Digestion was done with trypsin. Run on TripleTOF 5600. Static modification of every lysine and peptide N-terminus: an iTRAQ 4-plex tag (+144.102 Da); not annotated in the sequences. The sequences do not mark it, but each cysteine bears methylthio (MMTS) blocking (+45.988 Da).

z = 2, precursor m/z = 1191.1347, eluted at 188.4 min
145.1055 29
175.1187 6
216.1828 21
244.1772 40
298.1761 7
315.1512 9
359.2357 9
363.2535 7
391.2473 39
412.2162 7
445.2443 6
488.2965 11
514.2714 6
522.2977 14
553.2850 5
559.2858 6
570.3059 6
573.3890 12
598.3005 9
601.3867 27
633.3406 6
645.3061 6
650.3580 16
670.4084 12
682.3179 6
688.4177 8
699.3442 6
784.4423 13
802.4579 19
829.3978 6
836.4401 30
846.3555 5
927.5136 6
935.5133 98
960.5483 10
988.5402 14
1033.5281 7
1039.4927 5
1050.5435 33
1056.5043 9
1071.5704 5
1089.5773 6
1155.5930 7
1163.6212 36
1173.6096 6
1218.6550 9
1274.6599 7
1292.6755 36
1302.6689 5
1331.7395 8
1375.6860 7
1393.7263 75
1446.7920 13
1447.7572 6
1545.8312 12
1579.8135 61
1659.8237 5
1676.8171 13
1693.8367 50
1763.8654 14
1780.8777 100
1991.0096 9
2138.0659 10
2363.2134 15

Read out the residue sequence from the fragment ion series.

Precursor neutral mass is 2380.255 Da (m/z 1191.1347, charge state 2+).

y ladder as read from the C-terminus, with water plus a proton (19.018) as the base:
y1 175.1187: +156.1009 = R
y3 359.2357: +184.1170 = a mass that would fit A + L/I
y4 522.2977: +163.0620 = Y
y5 650.3580: +128.0603 = Q
y6 836.4401: +186.0821 = W
y7 935.5133: +99.0732 = V
y8 1050.5435: +115.0302 = D
y9 1163.6212: +113.0777 = L/I
y10 1292.6755: +129.0543 = E
y11 1393.7263: +101.0508 = T
y12 1579.8135: +186.0872 = W
y13 1693.8367: +114.0232 = N
y14 1780.8777: +87.0410 = S
y16 1991.0096: +210.1319 = a mass that would fit L/I + P
y17 2138.0659: +147.0563 = F
Last y ion to MH+: 243.20 = V with the terminal +144.10

Stepping through the b ions from the N-terminus, beginning from a proton (1.007):
b1 244.1772: +243.1699 = V with the terminal +144.10
b2 391.2473: +147.0701 = F
b3 488.2965: +97.0492 = P
b4 601.3867: +113.0902 = L/I
b5 688.4177: +87.0310 = S
b6 802.4579: +114.0402 = N
b7 988.5402: +186.0823 = W
b8 1089.5773: +101.0371 = T

The steps fix VFPLSNWTELDVWQY[184.1170]R, where a mass stands for residues that they leave open. L is written for L/I.

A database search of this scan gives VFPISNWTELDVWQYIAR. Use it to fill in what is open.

IA accounts for the 184.1170 gap (calc. 184.121).
Total: 2380.234 Da calculated, 2380.255 Da from the precursor.

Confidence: secure
Annotation: 1780.8777 = y14 | 935.5133 = y7 | 1393.7263 = y11 | 1579.8135 = y12 | 1693.8367 = y13 | 244.1772 = b1 | 391.2473 = b2 | 1163.6212 = y9 | 1292.6755 = y10 | 1050.5435 = y8 | 836.4401 = y6 | 601.3867 = b4 | 216.1828 = a1 | 802.4579 = b6 | 650.3580 = y5 | 1763.8654 = y14-NH3 | 988.5402 = b7 | 522.2977 = y4 | 1676.8171 = y13-NH3 | 784.4423 = b6-H2O | 670.4084 = b5-H2O | 573.3890 = a4 | 1545.8312 = b12 | 488.2965 = b3 | 2138.0659 = y17 | 960.5483 = a7 | 359.2357 = y3 | 598.3005 = internal-PISNW | 1991.0096 = y16 | 688.4177 = b5 | 1274.6599 = y10-H2O | 298.1761 = internal-PIS | 1033.5281 = y8-NH3 | 1375.6860 = y11-H2O | 363.2535 = a2 | 445.2443 = internal-FPIS | 175.1187 = y1 | 699.3442 = internal-PISNWT | 633.3406 = y5-NH3 | 1089.5773 = b8 | 1071.5704 = b8-H2O